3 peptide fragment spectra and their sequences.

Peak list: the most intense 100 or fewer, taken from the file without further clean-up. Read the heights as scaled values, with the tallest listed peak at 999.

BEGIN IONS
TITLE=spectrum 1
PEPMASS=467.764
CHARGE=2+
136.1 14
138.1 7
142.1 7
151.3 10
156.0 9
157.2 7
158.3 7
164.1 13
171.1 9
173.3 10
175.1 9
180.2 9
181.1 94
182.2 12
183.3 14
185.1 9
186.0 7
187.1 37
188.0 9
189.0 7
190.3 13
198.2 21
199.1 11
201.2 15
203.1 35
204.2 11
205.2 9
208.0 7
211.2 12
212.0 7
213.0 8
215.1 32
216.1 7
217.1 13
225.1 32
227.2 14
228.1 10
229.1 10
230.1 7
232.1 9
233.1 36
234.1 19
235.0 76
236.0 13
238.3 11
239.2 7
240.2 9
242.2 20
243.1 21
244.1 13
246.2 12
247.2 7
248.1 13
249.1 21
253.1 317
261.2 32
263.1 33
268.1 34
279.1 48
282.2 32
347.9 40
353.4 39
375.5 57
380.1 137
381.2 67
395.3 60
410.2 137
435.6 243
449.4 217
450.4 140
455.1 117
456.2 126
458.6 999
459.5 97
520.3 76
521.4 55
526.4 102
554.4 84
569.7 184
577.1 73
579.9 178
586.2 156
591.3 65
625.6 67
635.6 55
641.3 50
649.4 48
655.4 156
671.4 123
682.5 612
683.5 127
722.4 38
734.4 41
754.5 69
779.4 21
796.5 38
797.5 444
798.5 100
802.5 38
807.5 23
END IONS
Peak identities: 181.1 is y1 +R[Label:13C(6)], 554.4 is y4 +FLI, 625.6 is y5 +A, 682.5 is y6 +G, 797.5 is y7 +D, 253.1 is b2 +HD, 381.2 is b4 +GA, 641.3 is b6 +FL, 754.5 is b7 +I, 779.4 is y7-H2O, 235.0 is b2-H2O, 225.1 is a2, 282.2 is a3, 458.6 is precursor-H2O^2, 683.5 is y6 iso1, 798.5 is y7 iso1
Potential peptides: {"HDGAFLIR[Label:13C(6)]": 0.99}
Mods: a heavy SILAC label on R8 | Matched intensity: 47% | Backbone bonds with an ion: 6 of 7

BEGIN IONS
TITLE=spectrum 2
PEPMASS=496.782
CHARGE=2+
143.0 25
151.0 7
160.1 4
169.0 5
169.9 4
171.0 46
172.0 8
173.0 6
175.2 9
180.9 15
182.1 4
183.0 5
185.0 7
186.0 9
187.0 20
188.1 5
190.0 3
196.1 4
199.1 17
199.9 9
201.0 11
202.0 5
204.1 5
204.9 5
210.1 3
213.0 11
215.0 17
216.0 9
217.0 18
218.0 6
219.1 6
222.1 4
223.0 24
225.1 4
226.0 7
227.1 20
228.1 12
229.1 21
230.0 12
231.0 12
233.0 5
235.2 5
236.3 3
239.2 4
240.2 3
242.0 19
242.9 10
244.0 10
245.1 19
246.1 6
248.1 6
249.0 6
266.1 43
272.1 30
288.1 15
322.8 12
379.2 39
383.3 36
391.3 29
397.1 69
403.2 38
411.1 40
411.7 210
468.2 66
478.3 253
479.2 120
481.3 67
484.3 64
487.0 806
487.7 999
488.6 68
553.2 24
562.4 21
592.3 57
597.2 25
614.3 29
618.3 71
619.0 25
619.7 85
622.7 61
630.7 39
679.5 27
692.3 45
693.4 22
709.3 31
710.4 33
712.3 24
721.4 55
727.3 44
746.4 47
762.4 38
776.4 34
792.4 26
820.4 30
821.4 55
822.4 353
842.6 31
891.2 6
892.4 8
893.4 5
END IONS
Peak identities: 266.1 is y2 +DK[Label:2H(4)], 379.2 is y3 +L, 478.3 is y4 +V, 592.3 is y5 +N, 721.4 is y6 +E, 822.4 is y7 +T, 411.7 is y7^2, 171.0 is b2 +GI, 272.1 is b3 +T, 614.3 is b6 +ENV, 727.3 is b7 +L, 597.2 is b6-NH3, 709.3 is b7-H2O, 710.4 is b7-NH3, 487.7 is precursor-H2O^2
Potential peptides: {"GITENVLDK[Label:2H(4)]": 0.99}
Mods: a SILAC label on K9 | Matched intensity: 46% | Backbone bonds with an ion: 6 of 8

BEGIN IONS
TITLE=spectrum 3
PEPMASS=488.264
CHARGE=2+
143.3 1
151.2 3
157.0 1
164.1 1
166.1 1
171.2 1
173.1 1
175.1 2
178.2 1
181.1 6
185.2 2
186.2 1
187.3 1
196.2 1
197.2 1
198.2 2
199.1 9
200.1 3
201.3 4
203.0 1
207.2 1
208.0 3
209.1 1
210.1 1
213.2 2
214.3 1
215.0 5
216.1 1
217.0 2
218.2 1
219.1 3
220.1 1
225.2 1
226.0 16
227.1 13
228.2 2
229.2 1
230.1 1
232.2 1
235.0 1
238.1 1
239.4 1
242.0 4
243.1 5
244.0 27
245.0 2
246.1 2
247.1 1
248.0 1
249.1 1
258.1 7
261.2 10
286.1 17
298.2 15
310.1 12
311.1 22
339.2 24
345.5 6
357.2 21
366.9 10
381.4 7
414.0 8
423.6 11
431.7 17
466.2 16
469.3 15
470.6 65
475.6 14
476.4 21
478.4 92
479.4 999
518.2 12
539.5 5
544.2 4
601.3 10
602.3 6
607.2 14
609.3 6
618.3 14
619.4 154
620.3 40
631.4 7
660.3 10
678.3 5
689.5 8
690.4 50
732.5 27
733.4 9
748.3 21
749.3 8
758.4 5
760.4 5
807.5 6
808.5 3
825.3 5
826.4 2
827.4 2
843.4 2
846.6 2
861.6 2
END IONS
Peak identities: 619.4 is y5, 732.5 is y6 +L, 244.0 is b2 +EN, 357.2 is b3 +L, 339.2 is b3-H2O, 479.4 is precursor-H2O^2, 620.3 is y5 iso1, 733.4 is y6 iso1
Potential peptides: {"ENLPSHFK[Label:2H(4)]": 0.99}
Mods: a SILAC label on K8 | Matched intensity: 65% | Backbone bonds with an ion: 2 of 7

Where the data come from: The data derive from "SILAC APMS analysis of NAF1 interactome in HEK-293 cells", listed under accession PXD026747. Species of origin: Homo sapiens. The sample: strain: Flp-In T-REx 293; material: cells; time: 3 h induction. Digested with trypsin. Acquisition instrument: LTQ Orbitrap Elite. The fragment scans are low resolution (about ±0.5 m/z).